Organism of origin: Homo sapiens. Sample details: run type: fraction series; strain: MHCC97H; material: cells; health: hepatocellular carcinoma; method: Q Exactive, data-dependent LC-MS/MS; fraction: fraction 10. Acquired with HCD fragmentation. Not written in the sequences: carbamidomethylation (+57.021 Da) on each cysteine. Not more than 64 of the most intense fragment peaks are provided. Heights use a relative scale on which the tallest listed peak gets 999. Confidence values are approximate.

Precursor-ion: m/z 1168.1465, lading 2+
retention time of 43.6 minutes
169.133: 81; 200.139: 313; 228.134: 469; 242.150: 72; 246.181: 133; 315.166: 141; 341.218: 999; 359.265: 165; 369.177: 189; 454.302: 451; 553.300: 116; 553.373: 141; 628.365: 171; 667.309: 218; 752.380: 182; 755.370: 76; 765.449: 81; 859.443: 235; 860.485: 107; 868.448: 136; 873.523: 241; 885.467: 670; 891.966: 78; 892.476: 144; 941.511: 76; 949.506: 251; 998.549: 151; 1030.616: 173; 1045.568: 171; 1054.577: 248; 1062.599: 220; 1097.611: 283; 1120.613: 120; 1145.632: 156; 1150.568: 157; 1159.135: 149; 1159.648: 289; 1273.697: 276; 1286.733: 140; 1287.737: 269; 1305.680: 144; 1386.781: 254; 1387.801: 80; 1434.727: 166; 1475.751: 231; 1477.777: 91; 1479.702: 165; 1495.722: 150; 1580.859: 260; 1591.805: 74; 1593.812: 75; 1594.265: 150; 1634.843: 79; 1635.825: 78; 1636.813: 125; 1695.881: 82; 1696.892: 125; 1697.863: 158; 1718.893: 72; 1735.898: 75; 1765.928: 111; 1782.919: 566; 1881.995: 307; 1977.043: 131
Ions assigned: 246.181 (y2+ +VK), 359.265 (y3+ +L), 1030.616 (y9+), 1145.632 (y10+ +D), 1273.697 (y11+ +Q), 1386.781 (y12+ +L), 1580.859 (y14+ +GH), 1695.881 (y15+ +D), 1782.919 (y16+ +S), 891.966 (y16++), 1881.995 (y17+ +V), 941.511 (y17++), 1054.577 (y19++ +LL), 228.134 (b2+ +NI), 341.218 (b3+ +L), 454.302 (b4+ +L), 553.373 (b5+ +V), 949.506 (b9+), 1062.599 (b10+ +L), 1305.680 (b12+ +QD), 1434.727 (b13+ +E), 1634.843 (b15+ +SL), 1735.898 (b16+ +T), 868.448 (b16++), 1977.043 (b18+ +LQ), 1045.568 (b19++ +L), 752.380 (b14-H2O++), 859.443 (b16-H2O++), 200.139 (a2+), 1159.135 (precursor-H2O++), 1159.648 (precursor-NH3++), 242.150 (internal-LQ), 1696.892 (y15+ isotope)
Possible peptides:
  NILLVSDGHLQDESLTLQLVK, probability 99%
Bonds covered: 15 of 20; Taxon: Homo sapiens; Measured neutral mass: 2334.278 Da